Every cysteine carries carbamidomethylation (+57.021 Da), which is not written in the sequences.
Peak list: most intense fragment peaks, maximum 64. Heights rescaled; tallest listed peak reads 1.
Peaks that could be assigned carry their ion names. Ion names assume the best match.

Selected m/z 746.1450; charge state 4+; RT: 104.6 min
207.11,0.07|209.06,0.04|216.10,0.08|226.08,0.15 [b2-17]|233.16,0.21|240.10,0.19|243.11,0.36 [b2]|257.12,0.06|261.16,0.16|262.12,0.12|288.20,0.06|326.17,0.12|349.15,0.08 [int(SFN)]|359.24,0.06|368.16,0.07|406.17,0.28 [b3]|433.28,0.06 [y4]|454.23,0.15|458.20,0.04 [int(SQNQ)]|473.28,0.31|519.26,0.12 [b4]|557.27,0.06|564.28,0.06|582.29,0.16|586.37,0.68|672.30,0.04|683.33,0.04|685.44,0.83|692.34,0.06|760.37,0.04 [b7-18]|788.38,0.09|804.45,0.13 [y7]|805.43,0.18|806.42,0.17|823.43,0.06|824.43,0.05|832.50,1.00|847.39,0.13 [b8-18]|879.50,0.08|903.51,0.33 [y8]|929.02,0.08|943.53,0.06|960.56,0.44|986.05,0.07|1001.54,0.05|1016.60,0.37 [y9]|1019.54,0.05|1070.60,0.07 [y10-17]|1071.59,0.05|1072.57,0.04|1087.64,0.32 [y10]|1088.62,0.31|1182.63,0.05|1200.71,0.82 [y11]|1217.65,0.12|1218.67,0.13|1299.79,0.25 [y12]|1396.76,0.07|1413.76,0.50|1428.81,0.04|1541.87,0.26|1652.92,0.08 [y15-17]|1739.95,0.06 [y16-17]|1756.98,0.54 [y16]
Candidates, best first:
1) NQYLSTASFNVSQNQVLAIVEELTGKK (fairly confident)
Mods: none; Monoisotopic mass: 2980.5506 Da; Error: +0.1 ppm; Cleavages seen: 11 of 26
Further peaks fit a co-eluting peptide: LFFNSLTPVEQQFVINAIR, 3+, precursor 746.08. Ions: b2 261.16, y2 288.20, y3 359.24, y4 473.28, y5 586.37, y6 685.44, b7 823.43, y7 832.50, y8 960.56, y9 1088.62

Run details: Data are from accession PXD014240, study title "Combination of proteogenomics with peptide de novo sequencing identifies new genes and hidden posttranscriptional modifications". The sample was prepared from Sordaria macrospora. Experimental condition: strain: R19027 (wild type); genotype: wild type; genome: PRJNA391581; material: mycelium; time: 7 days; medium: BMM liquid medium; method: trypsin digestion, pH 8. Proteolysis was carried out with trypsin.